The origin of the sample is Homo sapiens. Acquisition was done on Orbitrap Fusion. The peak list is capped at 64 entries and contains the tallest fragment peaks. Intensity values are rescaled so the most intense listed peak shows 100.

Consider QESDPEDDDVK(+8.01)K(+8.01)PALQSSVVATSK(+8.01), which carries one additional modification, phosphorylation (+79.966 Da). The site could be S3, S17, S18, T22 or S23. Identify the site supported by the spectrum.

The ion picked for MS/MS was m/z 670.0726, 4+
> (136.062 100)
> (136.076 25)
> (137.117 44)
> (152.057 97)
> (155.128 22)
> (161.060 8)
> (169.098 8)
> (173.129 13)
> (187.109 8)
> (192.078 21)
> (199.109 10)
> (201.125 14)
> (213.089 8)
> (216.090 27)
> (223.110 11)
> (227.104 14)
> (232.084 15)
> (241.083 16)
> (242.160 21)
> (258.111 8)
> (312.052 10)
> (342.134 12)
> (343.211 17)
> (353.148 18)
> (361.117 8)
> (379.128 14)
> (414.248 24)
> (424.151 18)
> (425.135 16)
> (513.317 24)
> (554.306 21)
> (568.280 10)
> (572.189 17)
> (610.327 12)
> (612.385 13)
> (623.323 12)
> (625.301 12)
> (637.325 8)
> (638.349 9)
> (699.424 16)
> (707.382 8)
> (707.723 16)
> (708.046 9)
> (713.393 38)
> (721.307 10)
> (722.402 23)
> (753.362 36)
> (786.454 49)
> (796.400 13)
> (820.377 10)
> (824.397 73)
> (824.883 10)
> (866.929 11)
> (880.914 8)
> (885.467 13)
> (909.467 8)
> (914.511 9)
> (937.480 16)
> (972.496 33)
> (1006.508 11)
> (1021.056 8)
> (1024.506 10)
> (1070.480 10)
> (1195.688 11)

Placement on S3 fits y20 3+ at 713.393, y8 at 786.454 and y12 at 1195.688; placement on S17 does not. ion(s): y7 at 699.424, y20 3+ at 713.393 and y8 at 786.454 | fits: S3 | does not fit: S18. Ion evidence (y4 at 414.248, y20 3+ at 713.393 and y8 at 786.454) fits S3, not T22. The modification resides on S3; written in full, QES(+79.97)DPEDDDVK(+8.01)K(+8.01)PALQSSVVATSK(+8.01).

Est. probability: 0.99
Fragment ions: 155.13 -> y1; 242.16 -> y2; 343.21 -> y3; 414.25 -> y4; 513.32 -> y5; 612.39 -> y6; 699.42 -> y7; 786.45 -> y8; 914.51 -> y9; 1195.69 -> y12; 1021.06 -> y19 2+; 713.39 -> y20 3+; 258.11 -> b2; 137.12 -> y1-H2O; 241.08 -> b2-NH3; 342.13 -> internal-DPE; 572.19 -> internal-PEDDD